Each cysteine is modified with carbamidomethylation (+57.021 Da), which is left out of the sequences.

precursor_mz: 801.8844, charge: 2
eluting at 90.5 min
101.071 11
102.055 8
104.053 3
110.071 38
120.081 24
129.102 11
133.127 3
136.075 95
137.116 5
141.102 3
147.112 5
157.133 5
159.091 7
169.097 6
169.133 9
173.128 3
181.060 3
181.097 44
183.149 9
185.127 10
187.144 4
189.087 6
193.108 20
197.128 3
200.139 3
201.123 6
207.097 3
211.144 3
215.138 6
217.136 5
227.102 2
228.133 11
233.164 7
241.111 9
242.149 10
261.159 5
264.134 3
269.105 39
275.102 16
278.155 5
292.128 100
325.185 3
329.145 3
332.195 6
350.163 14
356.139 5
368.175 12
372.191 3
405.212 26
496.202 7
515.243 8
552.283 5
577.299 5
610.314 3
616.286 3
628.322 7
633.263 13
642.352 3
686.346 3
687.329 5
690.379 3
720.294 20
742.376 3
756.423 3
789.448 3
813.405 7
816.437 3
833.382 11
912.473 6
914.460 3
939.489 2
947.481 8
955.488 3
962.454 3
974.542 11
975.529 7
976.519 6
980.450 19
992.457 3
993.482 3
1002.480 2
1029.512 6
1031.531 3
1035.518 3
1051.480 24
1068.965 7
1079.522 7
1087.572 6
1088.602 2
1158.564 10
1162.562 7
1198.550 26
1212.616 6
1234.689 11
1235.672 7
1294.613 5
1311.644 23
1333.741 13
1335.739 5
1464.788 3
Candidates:
1. YQLFAFISHMGTST: 99%
Modified residues: none
Elemental formula: C74H107N17O21S
Calculated monoisotopic mass: 1601.7548 Da
Mass error: -0.4 ppm
Share of listed intensity explained: 57%
Bond coverage: 9 of 13
Neutral mass: 1601.754 Da
Ion assignments:
101.07  Imm-Q
102.06  y1-18
104.05  Imm-M
110.07  Imm-H
120.08  Imm-F
136.08  Imm-Y
173.13  internal IS-28
189.09  y2-18
201.12  internal IS
207.10  y2
233.16  internal LF-28
241.11  internal HM-28
242.15  internal QL
261.16  internal LF
264.13  a2
269.11  internal HM
275.10  b2-17
292.13  b2
332.20  internal LFA
356.14  internal SHM
405.21  b3
496.20  y5
552.28  b4
633.26  y6
720.29  y7
833.38  y8
980.45  y9
1051.48  y10
1198.55  y11
1311.64  y12

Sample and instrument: Origin (species): Homo sapiens. Sample conditions: extract: whole proteome; method: triplex SILAC (light/medium/heavy), basic reversed-phase fractionation, Q Exactive; silac mix: light lenalidomide 1 uM, medium lenalidomide 10 uM, heavy DMSO; fraction: 11. Fragmentation method: HCD.